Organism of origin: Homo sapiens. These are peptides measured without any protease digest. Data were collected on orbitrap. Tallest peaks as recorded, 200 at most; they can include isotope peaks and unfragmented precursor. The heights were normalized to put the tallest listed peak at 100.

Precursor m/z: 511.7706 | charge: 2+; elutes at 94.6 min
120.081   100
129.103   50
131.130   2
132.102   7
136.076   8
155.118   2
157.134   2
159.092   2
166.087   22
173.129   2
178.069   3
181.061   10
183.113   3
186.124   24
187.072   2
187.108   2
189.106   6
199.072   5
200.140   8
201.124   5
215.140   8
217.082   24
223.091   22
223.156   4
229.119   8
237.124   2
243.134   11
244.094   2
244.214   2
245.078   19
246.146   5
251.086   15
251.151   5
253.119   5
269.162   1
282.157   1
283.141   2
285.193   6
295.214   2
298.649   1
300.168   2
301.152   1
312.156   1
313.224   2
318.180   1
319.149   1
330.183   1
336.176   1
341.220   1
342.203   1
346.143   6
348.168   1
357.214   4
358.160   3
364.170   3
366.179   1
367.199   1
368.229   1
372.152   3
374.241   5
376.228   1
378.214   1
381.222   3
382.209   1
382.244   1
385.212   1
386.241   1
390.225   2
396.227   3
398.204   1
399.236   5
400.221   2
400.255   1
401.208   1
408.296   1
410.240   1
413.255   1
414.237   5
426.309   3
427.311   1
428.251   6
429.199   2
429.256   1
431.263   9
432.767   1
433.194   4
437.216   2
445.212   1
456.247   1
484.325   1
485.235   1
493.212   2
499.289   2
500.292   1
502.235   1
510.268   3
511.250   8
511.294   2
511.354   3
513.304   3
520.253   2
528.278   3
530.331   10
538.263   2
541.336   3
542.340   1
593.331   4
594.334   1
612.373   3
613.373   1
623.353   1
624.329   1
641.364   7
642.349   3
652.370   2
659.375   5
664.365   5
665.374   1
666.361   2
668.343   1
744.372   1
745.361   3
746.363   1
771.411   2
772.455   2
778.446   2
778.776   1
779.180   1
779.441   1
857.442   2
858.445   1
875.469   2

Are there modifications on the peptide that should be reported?
Negative.

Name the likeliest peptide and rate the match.
1. FCIEVGKNL (confidence 0.99)

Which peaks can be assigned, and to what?
120.081 → immonium F
132.102 → y1
223.091 → a2
229.119 → y2-NH3
246.146 → y2
251.086 → b2
285.193 → int VGK
300.168 → int GKN
336.176 → a3
342.203 → int IEV
346.143 → int CIE
357.214 → y3-NH3
364.170 → b3
374.241 → y3
399.236 → int VGKN
413.255 → y4-H2O
414.237 → y4-NH3
431.263 → y4
437.216 → b8-H2O^2
445.212 → int CIEV
493.212 → b4
530.331 → y5
641.364 → y6-H2O
642.349 → y6-NH3
659.375 → y6
772.455 → y7
875.469 → y8